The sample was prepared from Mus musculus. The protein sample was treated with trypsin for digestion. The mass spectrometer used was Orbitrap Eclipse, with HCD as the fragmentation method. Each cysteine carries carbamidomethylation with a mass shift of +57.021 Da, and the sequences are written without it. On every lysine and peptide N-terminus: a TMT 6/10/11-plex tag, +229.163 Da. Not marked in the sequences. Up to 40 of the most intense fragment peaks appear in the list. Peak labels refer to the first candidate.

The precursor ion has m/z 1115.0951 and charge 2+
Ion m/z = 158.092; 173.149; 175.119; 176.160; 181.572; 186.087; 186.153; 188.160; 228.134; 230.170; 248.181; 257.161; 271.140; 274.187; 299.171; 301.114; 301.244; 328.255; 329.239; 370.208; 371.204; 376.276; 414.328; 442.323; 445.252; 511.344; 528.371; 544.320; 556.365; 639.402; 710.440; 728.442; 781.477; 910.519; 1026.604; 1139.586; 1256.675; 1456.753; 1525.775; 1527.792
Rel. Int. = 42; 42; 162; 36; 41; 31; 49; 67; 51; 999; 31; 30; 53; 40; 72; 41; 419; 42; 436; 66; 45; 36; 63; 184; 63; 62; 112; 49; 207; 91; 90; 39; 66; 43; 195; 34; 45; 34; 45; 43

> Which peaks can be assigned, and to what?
{"158.092": "y1-NH3", "175.119": "y1", "186.087": "int. AN", "228.134": "int. LN", "230.170": "whole tag", "257.161": "y2-NH3", "271.140": "int. VGN", "274.187": "y2", "299.171": "int. ANI", "301.114": "int. NDA", "301.244": "a1", "329.239": "b1", "370.208": "int. ANIA", "371.204": "y3-NH3", "414.328": "a2", "442.323": "b2", "445.252": "y4", "528.371": "a3", "544.320": "y5", "556.365": "b3", "639.402": "b4-CH4SO", "710.440": "b5-CH4SO", "728.442": "y7", "781.477": "b6-CH4SO", "910.519": "b7-CH4SO", "1026.604": "y10", "1139.586": "b9-CH4SO"}

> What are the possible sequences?
#1 VLNM[Oxidation]AAENDANIAIVGNVR | near certain, 99%

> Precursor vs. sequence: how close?
From the calculated m/z, 1115.0966, an error of -1.3 ppm follows.

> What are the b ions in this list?
b1, b2 and b3.